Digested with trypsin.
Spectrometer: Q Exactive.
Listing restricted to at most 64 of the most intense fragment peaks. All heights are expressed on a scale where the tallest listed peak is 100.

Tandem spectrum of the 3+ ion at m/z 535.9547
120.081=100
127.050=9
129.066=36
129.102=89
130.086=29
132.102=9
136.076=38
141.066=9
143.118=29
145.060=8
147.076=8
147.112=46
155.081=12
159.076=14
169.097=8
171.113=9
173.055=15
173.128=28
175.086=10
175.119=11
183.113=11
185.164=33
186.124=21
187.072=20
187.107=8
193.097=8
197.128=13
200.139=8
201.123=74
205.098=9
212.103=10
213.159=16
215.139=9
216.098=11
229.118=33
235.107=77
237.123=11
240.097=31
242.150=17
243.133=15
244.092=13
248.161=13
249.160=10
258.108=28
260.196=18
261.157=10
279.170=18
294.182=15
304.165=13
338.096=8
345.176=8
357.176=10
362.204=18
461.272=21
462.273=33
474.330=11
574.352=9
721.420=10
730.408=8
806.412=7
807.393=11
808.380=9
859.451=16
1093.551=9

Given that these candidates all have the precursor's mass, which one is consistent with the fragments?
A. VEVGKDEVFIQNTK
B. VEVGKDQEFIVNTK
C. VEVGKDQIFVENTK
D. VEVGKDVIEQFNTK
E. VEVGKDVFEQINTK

B
b and y ions matched in the spectrum: 5 for A, 8 for B, 5 for C, 5 for D and 5 for E.

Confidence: 0.99
Fragment matches: 120.081 is F immonium | 129.102 is y1-H2O | 130.086 is y1-NH3 | 147.112 is y1 | 201.123 is a2 | 229.118 is b2 | 248.161 is y2 | 279.170 is y5-NH3²⁺ | 345.176 is y3-NH3 | 362.204 is y3 | 461.272 is y4 | 574.352 is y5 | 721.420 is y6 | 1093.551 is y9